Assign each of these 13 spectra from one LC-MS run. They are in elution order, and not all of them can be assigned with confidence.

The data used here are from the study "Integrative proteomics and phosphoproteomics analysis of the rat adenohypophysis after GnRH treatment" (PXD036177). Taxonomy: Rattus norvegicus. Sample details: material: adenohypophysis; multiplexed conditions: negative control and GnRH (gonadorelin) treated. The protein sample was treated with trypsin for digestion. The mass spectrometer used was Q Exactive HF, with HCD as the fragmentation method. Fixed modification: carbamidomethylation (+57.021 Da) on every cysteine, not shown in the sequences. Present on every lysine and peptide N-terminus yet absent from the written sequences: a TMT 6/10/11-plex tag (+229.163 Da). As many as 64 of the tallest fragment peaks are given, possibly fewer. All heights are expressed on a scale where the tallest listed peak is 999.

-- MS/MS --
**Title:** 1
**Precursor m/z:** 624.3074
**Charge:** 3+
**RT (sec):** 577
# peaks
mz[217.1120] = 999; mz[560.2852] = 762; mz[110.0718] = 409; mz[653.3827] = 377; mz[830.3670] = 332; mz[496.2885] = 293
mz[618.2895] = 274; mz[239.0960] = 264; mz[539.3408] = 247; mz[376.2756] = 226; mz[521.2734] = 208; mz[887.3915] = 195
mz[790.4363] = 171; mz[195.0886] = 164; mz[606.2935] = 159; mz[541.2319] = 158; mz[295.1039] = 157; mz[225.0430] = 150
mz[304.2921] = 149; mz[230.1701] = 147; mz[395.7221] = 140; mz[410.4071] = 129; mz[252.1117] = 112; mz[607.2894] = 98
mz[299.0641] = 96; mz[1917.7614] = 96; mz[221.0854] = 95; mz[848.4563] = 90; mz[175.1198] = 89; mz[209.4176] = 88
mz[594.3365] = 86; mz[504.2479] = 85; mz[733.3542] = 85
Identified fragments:
110.0718: imm. H
230.1701: intact tag
252.1117: internal GHG
376.2756: y1
395.7221: y4^2
504.2479: b2
521.2734: y7^2
539.3408: y2
541.2319: b8^2
618.2895: b3
653.3827: y3
790.4363: y4
830.3670: b5
887.3915: b6
Best candidate: CNNPN[Deamidated]GHGHNYK
Assignment confidence: 98%
Alternatives: none
Order not fixed by the main ion series: C1-N2, P4-N5, H7-G8

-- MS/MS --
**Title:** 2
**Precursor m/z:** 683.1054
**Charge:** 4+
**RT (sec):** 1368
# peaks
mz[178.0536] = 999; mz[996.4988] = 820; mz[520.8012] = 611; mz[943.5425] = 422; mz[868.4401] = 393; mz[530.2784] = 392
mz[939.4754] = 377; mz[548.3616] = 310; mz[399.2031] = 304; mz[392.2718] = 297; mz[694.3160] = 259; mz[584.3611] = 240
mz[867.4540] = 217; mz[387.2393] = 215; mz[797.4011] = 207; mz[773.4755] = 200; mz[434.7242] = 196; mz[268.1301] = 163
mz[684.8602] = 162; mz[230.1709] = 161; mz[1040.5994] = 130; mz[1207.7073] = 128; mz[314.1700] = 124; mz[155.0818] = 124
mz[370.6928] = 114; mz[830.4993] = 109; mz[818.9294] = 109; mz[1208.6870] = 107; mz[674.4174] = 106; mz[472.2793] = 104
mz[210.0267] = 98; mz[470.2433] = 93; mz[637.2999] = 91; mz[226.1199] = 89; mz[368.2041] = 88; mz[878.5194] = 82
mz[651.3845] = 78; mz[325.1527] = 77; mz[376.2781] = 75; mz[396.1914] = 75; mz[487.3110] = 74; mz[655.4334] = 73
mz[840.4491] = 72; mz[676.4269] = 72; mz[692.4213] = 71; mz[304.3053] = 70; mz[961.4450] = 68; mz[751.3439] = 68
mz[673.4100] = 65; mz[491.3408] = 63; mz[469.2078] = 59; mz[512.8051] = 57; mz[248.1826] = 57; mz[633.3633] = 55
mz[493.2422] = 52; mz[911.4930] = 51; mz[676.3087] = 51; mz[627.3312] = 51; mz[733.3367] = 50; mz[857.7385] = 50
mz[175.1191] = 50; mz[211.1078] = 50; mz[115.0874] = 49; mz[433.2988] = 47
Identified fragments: nothing assigned
Best candidate: none found

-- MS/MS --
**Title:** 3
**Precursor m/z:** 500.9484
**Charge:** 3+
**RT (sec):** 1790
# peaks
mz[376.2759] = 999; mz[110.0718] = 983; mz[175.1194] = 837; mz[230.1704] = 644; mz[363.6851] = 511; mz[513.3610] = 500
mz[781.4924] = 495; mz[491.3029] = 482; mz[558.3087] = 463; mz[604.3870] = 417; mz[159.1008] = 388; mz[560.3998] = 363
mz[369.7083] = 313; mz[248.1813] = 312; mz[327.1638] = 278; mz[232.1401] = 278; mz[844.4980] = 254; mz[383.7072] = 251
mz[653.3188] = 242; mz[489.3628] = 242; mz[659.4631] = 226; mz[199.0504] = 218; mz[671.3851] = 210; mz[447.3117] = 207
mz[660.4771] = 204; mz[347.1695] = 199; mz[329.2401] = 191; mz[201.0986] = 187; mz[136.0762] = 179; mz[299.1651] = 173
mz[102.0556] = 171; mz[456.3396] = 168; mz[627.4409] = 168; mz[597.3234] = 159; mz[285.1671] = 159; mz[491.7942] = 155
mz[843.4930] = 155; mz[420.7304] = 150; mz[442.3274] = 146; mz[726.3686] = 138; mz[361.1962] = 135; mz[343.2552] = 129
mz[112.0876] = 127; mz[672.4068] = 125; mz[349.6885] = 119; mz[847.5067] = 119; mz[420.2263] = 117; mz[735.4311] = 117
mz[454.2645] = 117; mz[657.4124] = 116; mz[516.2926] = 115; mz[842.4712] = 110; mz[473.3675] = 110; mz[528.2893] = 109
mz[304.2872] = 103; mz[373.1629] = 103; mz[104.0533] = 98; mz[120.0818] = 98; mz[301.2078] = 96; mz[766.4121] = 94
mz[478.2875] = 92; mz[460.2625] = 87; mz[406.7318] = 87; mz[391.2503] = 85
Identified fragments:
104.0533: imm. M
110.0718: imm. H
230.1704: intact tag
327.1638: b4^2
376.2759: y1
383.7072: b5^2
454.2645: a2
491.3029: y2
604.3870: y3
653.3188: b4
735.4311: y4
766.4121: b5
Best candidate: HN[Deamidated]GNIMLDK
Assignment confidence: 80%
Alternatives: HNGN[Deamidated]IMLDK (confidence 15%)

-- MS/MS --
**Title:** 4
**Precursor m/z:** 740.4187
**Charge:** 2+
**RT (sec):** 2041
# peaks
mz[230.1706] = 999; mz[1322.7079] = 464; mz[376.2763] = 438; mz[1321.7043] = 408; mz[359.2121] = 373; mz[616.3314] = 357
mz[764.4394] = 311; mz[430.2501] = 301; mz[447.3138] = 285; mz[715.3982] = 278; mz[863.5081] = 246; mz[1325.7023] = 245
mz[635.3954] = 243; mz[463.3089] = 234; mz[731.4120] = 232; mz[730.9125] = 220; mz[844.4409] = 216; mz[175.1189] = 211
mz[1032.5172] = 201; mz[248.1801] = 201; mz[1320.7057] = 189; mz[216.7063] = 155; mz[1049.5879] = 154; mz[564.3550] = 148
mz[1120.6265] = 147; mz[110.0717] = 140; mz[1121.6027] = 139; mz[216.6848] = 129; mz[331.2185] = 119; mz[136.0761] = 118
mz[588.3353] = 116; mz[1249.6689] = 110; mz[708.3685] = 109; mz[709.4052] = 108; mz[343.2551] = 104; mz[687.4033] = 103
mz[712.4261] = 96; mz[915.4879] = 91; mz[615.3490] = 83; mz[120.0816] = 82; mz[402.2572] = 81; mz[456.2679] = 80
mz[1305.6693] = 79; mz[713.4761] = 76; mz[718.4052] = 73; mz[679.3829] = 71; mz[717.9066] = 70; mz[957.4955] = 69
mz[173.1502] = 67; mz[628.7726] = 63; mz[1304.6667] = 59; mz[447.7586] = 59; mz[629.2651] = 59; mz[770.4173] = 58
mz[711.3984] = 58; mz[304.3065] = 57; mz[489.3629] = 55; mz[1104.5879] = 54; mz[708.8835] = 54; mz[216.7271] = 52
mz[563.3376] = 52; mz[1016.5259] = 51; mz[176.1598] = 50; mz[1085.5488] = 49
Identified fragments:
230.1706: intact tag
331.2185: a1
359.2121: b1
376.2763: y1
402.2572: a2
430.2501: b2
463.3089: y2
564.3550: y3
588.3353: a3
616.3314: b3
635.3954: y4
687.4033: a4
715.3982: b4
730.9125: p-H2O^2
731.4120: p-NH3^2
764.4394: y5
844.4409: b5
863.5081: y6
915.4879: b6
1016.5259: b7
1049.5879: y7
1085.5488: b8-H2O
1120.6265: y8
Best candidate: EAWVEATSK with an M+1 precursor
Assignment confidence: 99%
Alternatives: none
Order not fixed by the main ion series: none

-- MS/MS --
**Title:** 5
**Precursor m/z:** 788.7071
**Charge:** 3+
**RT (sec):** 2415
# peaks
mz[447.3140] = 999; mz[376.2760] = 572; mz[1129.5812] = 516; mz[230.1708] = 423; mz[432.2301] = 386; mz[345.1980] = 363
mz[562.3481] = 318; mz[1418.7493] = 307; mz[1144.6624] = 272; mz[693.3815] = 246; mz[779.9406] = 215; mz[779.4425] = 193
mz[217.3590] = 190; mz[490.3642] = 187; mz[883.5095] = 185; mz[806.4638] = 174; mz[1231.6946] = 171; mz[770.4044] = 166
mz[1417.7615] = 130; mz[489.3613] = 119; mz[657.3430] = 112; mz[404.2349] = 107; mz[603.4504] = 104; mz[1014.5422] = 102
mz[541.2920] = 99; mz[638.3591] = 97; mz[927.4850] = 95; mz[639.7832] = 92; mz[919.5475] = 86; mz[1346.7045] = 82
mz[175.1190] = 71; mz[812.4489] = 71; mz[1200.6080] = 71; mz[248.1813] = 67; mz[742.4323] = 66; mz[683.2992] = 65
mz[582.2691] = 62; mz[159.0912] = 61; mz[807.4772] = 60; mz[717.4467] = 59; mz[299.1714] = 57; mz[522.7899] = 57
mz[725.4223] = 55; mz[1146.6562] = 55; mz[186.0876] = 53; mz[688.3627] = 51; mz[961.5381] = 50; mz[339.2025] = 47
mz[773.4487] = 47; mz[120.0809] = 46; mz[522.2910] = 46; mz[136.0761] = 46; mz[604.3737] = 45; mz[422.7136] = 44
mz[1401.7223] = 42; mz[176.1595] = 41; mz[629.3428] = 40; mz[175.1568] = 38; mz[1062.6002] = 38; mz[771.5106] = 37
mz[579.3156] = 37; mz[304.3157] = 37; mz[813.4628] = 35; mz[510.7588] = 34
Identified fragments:
120.0809: imm. F
136.0761: imm. Y
159.0912: imm. W
230.1708: intact tag
376.2760: y1
404.2349: b2
422.7136: b6-H2O^2
541.2920: b3
582.2691: b8^2
639.7832: b9^2
683.2992: b10^2
688.3627: b4
725.4223: y3
812.4489: y4
927.4850: y5
Best candidate: SSHFSSWDDSADSYWK with an M+1 precursor
Assignment confidence: 99%
Alternatives: none
Order not fixed by the main ion series: S1-S2, S5-D8, Y14-W15

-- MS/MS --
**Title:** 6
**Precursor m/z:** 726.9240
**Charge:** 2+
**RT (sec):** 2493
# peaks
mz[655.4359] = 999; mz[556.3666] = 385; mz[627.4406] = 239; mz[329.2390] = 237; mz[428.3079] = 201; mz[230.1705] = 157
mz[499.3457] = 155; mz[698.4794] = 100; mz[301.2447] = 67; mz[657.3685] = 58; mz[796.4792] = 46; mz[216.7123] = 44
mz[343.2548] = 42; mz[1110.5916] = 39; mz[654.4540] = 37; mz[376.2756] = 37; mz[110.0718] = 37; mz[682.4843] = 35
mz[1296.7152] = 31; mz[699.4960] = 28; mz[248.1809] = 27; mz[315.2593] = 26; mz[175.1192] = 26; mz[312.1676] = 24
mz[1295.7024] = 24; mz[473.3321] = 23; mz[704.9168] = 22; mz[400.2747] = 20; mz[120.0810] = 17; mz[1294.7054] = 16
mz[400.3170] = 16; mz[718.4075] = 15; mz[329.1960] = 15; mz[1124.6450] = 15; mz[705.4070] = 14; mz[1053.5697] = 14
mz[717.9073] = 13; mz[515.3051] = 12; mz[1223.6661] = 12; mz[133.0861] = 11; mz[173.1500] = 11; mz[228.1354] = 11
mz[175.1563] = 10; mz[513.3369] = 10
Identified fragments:
175.1192: y1
230.1705: intact tag
312.1676: y3-NH3
315.2593: a1
329.1960: y3
343.2548: b1
400.2747: b2
657.3685: y6
718.4075: p-NH3^2
796.4792: b6
1053.5697: y10
1110.5916: y11
1124.6450: b9
Best candidate: LGPALDLNTPGR
Assignment confidence: 80%
Alternatives: none

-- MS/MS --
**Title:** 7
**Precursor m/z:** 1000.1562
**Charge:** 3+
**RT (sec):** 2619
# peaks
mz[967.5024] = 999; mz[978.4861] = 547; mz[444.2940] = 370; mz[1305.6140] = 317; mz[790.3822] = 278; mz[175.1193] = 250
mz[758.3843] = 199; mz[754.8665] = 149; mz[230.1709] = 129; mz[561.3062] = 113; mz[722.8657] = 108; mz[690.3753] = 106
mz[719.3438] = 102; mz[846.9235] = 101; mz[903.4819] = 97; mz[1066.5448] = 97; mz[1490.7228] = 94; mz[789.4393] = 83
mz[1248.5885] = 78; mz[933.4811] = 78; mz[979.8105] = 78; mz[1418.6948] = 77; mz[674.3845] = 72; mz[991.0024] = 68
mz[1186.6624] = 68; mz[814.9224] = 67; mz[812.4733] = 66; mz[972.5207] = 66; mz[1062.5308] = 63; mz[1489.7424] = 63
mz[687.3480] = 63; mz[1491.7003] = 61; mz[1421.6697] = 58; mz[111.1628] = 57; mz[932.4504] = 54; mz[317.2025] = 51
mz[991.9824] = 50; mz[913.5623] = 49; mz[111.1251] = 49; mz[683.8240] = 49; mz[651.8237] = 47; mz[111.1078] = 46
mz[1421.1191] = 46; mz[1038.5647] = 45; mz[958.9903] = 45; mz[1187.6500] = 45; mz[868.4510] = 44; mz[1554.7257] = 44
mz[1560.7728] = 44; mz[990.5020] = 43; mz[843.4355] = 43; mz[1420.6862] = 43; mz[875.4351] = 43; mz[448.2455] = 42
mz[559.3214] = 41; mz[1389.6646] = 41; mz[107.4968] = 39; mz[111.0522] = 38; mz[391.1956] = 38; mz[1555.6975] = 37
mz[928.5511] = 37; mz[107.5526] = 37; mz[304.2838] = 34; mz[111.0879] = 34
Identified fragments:
175.1193: y1
230.1709: intact tag
391.1956: y3
561.3062: y5
674.3845: y6
683.8240: b9^2
719.3438: b10^2
754.8665: b11^2
790.3822: b12^2
846.9235: b13^2
875.4351: b14^2
933.4811: y8
978.4861: p-CH4SO^3
1062.5308: y9
1248.5885: y11
1305.6140: y12
1418.6948: y13
1489.7424: y14
1490.7228: b11-H2O
1491.7003: b11-NH3
1560.7728: y15
Best candidate: FARPCTQM[Oxidation]EAAAIGGEECVLGLTDR with an M+1 precursor
Assignment confidence: 90%
Alternatives: FARP[Oxidation]CTQMEAAAIGGEECVLGLTDR with an M+1 precursor (confidence 5%)
Order not fixed by the main ion series: F1-E9, G15-E16, C18-V19, G21-L22, T23-D24

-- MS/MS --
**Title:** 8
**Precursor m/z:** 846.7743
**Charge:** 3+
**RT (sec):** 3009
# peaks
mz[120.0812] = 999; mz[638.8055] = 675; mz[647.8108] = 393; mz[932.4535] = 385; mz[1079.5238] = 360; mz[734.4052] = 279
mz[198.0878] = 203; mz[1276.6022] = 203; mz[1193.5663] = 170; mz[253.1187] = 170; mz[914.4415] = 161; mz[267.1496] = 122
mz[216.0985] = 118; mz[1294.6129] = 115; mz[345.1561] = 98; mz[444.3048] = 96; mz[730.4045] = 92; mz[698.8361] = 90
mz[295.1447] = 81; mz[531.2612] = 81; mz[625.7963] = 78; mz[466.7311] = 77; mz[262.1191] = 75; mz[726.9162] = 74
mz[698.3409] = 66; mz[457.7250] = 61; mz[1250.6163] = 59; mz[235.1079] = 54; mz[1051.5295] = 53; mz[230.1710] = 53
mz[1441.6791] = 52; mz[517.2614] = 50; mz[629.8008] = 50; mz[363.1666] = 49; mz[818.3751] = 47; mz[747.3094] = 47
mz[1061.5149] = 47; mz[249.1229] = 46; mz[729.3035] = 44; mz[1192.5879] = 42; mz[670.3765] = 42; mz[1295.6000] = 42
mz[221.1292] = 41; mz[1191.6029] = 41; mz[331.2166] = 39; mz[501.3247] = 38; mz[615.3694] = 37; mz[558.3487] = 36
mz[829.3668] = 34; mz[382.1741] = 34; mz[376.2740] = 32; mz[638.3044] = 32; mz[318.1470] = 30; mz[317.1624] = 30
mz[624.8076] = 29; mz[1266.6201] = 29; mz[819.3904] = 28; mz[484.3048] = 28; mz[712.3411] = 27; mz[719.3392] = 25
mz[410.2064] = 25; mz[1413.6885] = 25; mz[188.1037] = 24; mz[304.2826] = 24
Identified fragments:
120.0812: imm. F
230.1710: intact tag
719.3392: y12^2
Best candidate: VGIGAFPTEQDNEIGELLQTR and a sodium ion in place of a proton (+21.982 Da), position not fixed by the fragments
Assignment confidence: 40%
Alternatives: TEFGKYAIYCQRCVER (confidence 10%)

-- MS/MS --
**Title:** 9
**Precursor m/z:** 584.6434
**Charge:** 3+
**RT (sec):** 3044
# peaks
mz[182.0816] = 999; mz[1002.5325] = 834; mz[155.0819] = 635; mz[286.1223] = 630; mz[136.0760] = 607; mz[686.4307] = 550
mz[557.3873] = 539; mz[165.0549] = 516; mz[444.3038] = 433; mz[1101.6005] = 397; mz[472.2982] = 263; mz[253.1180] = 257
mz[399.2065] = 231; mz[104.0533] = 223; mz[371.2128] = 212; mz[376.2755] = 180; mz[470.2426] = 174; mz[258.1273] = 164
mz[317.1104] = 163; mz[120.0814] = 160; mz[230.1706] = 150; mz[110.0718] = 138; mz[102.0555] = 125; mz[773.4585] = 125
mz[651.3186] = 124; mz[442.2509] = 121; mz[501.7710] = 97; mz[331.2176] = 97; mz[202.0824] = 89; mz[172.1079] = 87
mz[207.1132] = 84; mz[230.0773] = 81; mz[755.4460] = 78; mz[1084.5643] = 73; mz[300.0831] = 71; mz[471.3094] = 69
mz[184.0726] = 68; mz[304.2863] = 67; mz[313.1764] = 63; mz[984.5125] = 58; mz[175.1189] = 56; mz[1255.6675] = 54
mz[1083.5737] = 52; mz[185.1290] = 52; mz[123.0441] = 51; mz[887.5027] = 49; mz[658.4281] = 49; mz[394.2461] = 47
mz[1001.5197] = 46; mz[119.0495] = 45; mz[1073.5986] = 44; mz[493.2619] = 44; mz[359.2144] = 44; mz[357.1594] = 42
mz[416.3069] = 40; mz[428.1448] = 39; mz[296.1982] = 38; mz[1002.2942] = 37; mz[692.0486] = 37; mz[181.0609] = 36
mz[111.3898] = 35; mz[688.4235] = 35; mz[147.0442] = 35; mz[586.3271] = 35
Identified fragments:
102.0555: imm. E
104.0533: imm. M
136.0760: imm. Y
155.0819: internal PG
182.0816: y1
184.0726: internal SN-H2O
185.1290: internal LA
202.0824: internal SN
230.0773: internal ND
230.1706: intact tag
253.1180: y2
286.1223: internal PGM
317.1104: internal SND
331.2176: b1
399.2065: internal PGML
416.3069: a2
444.3038: b2
470.2426: internal PGMLA
557.3873: b3
651.3186: y6
686.4307: b4
755.4460: b5-H2O
773.4585: b5
887.5027: b6
984.5125: b7-H2O
1002.5325: b7
1073.5986: a8
1084.5643: b8-NH3
1101.6005: b8
1255.6675: b10
Best candidate: TILESNDVPGMLAY
Assignment confidence: 99%
Alternatives: none
Specificity: one end was not made by the enzyme; Order not fixed by the main ion series: P9-G10, M11-L12

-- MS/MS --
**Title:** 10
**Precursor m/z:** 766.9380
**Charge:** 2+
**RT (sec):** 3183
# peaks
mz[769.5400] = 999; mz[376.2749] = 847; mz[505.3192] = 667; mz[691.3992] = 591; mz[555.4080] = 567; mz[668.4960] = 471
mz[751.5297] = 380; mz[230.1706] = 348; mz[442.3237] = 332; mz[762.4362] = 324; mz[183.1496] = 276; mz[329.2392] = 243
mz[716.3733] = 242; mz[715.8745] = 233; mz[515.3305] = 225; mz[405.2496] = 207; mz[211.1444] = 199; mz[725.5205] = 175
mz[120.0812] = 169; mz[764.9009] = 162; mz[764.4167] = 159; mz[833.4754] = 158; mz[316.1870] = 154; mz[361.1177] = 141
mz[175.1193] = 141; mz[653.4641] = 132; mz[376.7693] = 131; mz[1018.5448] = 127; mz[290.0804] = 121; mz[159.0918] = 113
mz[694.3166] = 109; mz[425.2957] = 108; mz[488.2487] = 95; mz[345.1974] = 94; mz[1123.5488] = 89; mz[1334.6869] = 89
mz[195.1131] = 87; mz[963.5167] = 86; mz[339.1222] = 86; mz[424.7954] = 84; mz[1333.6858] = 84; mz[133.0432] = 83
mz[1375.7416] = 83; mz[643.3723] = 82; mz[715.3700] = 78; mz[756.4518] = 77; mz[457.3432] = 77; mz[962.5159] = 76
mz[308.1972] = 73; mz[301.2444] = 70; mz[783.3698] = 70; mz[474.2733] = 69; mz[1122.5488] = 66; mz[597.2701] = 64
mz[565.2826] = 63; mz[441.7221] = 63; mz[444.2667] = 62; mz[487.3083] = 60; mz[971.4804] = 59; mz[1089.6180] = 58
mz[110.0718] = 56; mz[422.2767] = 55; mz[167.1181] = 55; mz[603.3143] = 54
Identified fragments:
120.0812: imm. F
175.1193: y1
230.1706: intact tag
345.1974: b1
444.2667: b2
487.3083: a3
515.3305: y4
643.3723: b4
756.4518: b5
1018.5448: b7
1089.6180: y9
Best candidate: DVAQIFN[Deamidated]NILR
Assignment confidence: 60%
Alternatives: none

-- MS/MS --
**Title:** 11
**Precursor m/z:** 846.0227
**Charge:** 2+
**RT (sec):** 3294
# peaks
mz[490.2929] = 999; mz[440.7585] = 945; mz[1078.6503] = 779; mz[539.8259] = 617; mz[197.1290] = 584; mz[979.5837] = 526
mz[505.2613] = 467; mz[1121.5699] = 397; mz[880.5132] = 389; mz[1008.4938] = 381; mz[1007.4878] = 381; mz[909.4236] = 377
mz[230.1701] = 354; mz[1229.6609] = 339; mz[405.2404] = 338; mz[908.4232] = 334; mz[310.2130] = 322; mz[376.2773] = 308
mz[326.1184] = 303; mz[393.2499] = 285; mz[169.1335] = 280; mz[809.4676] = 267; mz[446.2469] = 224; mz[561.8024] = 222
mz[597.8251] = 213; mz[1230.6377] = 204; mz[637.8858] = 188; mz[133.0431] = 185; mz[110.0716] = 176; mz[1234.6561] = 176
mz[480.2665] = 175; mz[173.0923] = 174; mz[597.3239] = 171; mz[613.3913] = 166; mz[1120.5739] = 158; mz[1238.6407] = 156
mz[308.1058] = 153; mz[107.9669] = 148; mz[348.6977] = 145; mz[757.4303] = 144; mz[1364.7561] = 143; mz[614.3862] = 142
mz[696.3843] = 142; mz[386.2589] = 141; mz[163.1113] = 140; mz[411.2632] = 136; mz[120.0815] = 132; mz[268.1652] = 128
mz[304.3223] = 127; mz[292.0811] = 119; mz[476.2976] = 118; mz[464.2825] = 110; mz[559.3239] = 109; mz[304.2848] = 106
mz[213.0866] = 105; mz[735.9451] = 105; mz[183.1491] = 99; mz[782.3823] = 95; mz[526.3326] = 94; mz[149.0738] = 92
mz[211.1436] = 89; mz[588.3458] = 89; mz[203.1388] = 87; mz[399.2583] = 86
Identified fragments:
110.0716: imm. H
203.1388: y2
230.1701: intact tag
310.2130: internal PVL
399.2583: y4-H2O
446.2469: b2
490.2929: b7^2
539.8259: b8^2
559.3239: b3
588.3458: b9^2
613.3913: y6
614.3862: y12-H2O^2
637.8858: b10^2
696.3843: b4
735.9451: b12-H2O^2
809.4676: b5
880.5132: b6
979.5837: b7
1078.6503: b8
Best candidate: TDLHLAVVPVLTAL
Assignment confidence: 99%
Alternatives: none
Specificity: one end was not made by the enzyme; Order not fixed by the main ion series: T1-D2, L11-T12, A13-L14

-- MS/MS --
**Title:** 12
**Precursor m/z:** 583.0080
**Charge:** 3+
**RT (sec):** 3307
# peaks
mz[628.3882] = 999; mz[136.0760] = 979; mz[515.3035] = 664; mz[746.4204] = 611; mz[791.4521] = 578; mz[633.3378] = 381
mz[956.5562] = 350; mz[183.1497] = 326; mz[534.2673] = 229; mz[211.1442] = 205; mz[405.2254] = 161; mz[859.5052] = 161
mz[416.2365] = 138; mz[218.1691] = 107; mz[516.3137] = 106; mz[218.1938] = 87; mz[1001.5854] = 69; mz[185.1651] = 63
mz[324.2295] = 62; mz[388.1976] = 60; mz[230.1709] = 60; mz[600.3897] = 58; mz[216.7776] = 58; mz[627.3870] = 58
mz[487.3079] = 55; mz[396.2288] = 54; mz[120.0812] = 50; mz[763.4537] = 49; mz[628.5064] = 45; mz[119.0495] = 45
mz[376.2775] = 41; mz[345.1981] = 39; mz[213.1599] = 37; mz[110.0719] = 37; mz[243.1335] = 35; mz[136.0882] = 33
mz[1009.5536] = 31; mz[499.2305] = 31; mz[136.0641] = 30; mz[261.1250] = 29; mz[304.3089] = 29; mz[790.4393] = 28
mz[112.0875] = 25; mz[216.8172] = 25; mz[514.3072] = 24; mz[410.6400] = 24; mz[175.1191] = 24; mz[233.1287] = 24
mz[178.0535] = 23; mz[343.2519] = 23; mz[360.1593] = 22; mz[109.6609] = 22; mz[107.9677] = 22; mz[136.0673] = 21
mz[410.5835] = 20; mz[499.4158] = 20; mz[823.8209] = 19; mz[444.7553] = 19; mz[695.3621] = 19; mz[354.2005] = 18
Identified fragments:
112.0875: imm. R-NH3
120.0812: imm. F
136.0760: imm. Y
175.1191: y1
183.1497: internal PI-CO
185.1651: internal VI-CO
211.1442: internal PI
213.1599: internal VI
230.1709: intact tag
233.1287: internal YP-CO
261.1250: internal YP
324.2295: internal PIL
345.1981: b1
388.1976: y3-NH3
405.2254: y3
416.2365: b2
487.3079: a3
515.3035: b3
534.2673: y4
600.3897: a4
628.3882: b4
633.3378: y5
746.4204: y6
763.4537: a5
791.4521: b5
859.5052: y7
956.5562: y8
1001.5854: b7
Best candidate: DAVIYPILVEFT[Dehydrated]R
Assignment confidence: 85%
Alternatives: none
Order not fixed by the main ion series: F11-T12

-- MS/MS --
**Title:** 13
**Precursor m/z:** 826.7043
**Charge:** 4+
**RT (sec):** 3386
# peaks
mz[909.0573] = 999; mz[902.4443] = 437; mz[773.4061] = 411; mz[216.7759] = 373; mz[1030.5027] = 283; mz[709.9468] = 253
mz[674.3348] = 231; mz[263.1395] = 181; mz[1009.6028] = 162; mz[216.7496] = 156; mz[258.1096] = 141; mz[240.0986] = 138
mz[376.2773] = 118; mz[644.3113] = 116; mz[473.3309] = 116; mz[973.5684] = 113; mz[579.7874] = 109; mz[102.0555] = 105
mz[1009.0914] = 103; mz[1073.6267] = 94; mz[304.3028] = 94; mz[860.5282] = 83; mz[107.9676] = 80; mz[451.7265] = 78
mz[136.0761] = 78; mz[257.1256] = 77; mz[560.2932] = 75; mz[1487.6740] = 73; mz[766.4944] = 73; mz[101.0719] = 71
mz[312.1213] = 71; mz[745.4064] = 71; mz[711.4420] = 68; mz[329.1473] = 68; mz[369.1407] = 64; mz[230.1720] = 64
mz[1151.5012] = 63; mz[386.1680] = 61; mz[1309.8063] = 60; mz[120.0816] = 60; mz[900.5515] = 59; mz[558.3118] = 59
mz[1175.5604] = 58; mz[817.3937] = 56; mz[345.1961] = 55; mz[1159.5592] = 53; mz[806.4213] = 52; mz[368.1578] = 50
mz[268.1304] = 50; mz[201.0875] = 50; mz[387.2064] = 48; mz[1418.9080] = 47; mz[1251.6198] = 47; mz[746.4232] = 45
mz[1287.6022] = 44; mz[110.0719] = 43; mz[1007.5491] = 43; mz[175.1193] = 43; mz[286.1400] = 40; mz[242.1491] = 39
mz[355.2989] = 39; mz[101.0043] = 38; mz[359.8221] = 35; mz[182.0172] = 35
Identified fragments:
101.0719: imm. Q
102.0555: imm. E
175.1193: y1
201.0875: internal EA
230.1720: intact tag
240.0986: internal EQ-H2O
257.1256: internal QQ
258.1096: internal EQ
268.1304: internal PST-H2O
286.1400: internal PST
329.1473: internal DNV
368.1578: internal EQQ-H2O
386.1680: internal EQQ
560.2932: b3
674.3348: b4
709.9468: y13^2
745.4064: a5
766.4944: y14^2
773.4061: b5
860.5282: y16^2
900.5515: y17-NH3^2
902.4443: b6
909.0573: y17^2
973.5684: y18^2
1009.0914: y19^2
1030.5027: b7
1073.6267: y20^2
1287.6022: b9
1418.9080: y13
1487.6740: b11
Best candidate: QSDNVEQQEAEPSTLPSPLGLLSLLRPR
Assignment confidence: 90%
Alternatives: none
Order not fixed by the main ion series: Q1-D3, S13-T14, P16-P27